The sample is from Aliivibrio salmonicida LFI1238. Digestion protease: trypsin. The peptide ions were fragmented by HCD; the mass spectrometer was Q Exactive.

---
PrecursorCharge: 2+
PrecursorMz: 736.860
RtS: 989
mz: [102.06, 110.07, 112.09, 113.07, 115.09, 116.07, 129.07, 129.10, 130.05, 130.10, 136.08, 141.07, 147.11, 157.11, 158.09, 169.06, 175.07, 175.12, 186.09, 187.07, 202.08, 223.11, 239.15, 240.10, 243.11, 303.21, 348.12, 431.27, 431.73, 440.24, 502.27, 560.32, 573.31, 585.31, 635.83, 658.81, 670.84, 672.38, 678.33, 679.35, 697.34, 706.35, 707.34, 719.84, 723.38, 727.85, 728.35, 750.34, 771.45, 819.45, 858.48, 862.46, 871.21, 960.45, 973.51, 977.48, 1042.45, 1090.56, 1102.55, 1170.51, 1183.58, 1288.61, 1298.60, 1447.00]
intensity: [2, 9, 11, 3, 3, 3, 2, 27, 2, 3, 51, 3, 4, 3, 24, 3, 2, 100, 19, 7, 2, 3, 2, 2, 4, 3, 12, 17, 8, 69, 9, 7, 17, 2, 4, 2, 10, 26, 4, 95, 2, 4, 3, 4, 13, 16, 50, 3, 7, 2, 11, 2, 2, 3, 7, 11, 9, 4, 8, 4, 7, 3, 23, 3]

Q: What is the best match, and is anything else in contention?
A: DSYLDRYEQKR 99%

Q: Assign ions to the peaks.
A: immonium E 102.06; immonium R-NH3 112.09; immonium Y 136.08; y1-H2O 157.11; y1-NH3 158.09; a2 175.07; y1 175.12; y2 303.21; b3-H2O 348.12; y3 431.27; y6-NH3²⁺ 431.73; y6²⁺ 440.24; y4 560.32; y9²⁺ 635.83; y10-NH3²⁺ 670.84; y10²⁺ 679.35; y5-NH3 706.35; y5 723.38; parent-H2O²⁺ 727.85; parent-NH3²⁺ 728.35; b6 750.34; y6-NH3 862.46; y7-NH3 977.48; b8 1042.45; y8-NH3 1090.56; b9 1170.51; b10 1298.60
Probably co-isolated: NAGEEDSVVANNVR (2+, m/z 737.35): b2 186.09; b3 243.11; y4 502.27; y5 573.31; y6 672.38; y7 771.45; y8 858.48; y9 973.51; y10 1102.55; y12 1288.61